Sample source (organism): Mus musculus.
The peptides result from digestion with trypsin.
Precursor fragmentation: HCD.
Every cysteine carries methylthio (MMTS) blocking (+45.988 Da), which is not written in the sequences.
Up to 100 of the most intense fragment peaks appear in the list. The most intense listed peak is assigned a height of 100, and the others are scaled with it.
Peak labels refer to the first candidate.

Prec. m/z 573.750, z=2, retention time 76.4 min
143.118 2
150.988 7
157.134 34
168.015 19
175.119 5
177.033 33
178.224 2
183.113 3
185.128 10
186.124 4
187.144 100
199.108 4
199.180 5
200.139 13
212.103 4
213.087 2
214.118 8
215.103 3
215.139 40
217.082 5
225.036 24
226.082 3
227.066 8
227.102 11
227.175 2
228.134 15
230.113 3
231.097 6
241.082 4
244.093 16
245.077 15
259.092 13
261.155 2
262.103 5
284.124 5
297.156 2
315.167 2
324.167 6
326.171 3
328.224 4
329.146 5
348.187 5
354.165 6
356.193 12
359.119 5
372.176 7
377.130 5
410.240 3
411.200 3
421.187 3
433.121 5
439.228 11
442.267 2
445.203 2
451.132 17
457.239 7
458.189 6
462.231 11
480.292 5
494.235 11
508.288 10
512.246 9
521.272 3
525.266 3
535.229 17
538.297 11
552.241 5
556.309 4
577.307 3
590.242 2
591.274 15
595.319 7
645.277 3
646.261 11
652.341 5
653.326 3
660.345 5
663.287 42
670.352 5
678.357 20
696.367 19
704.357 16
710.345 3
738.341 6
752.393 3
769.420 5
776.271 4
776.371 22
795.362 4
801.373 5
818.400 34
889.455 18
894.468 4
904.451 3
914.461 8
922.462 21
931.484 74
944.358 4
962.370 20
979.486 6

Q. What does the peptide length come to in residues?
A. Peptide length = 11 residues.

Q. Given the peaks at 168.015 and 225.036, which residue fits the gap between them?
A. Difference 57.021, in line with glycine (G) (residue mass 57.021).

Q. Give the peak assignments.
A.
168.015,y1 +C
225.036,y2 +G
451.132,y4 +PE
776.271,y7 +HST
962.370,y9 +SV
185.128,b2 +AI
508.288,b5 +SVH
595.319,b6 +S
696.367,b7 +T
922.462,b9 +PE
979.486,b10 +G
433.121,y4-H2O
944.358,y9-H2O
577.307,b6-H2O
678.357,b7-H2O
904.451,b9-H2O
157.134,a2
480.292,a5
894.468,a9
284.124,int PEG
324.167,int SVH
411.200,int SVHS

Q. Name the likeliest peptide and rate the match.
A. AISVHSTPEGC [high, 99%]

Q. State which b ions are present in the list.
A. b2, b5, b6, b7, b9 and b10.

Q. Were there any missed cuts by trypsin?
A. No missed sites.

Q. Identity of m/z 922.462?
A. m/z 922.462 corresponds to b9, i.e. the first 9 residues (AISVHSTPE), charge 1+.